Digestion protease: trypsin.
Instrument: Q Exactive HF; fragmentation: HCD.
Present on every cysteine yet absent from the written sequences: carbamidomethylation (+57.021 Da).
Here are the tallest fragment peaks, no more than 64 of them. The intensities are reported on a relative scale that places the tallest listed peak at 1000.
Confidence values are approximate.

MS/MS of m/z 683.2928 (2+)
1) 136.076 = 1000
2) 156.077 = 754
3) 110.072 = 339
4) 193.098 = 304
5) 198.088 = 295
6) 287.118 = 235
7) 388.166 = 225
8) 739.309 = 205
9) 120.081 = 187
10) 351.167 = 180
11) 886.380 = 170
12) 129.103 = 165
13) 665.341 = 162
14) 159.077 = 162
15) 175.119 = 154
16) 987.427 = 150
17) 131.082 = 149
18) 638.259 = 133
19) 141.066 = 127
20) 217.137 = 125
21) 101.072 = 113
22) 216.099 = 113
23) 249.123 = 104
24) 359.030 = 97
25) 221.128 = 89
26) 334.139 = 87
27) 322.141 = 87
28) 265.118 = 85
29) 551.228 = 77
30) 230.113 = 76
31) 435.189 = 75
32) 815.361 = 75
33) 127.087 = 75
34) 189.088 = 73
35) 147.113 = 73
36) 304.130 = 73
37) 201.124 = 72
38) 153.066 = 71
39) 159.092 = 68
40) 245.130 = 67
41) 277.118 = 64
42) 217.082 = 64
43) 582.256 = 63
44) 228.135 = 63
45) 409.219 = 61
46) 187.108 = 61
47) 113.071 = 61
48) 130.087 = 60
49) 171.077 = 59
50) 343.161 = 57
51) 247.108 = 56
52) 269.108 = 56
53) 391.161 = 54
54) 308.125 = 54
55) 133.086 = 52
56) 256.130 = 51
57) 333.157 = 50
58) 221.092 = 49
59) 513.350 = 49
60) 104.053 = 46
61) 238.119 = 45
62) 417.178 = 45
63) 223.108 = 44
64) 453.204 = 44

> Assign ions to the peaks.
104.053 [imm(M)]; 110.072 [imm(H)]; 120.081 [imm(F)]; 131.082 [a2]; 136.076 [imm(Y)]; 141.066 [b2-H2O]; 156.077 [y1]; 159.077 [b2]; 171.077 [internal TS-H2O]; 189.088 [internal TS]; 193.098 [internal GY-CO]; 198.088 [b3-H2O]; 216.099 [b3]; 221.092 [internal GY]; 221.128 [internal TF-CO]; 247.108 [internal YT-H2O]; 249.123 [internal TF]; 265.118 [internal YT]; 269.108 [y2-H2O]; 287.118 [y2]; 304.130 [internal GYT-H2O]; 308.125 [internal SGY]; 322.141 [internal GYT]; 388.166 [y3]; 551.228 [y4]; 638.259 [y5]; 739.309 [y6]; 815.361 [b8]; 886.380 [y7]; 987.427 [y8]

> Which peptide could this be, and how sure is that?
ASGYTFTSYTMH
Reliability: 99%

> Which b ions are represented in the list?
b2, b3 and b8.

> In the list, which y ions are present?
y1, y2, y3, y4, y5, y6, y7 and y8.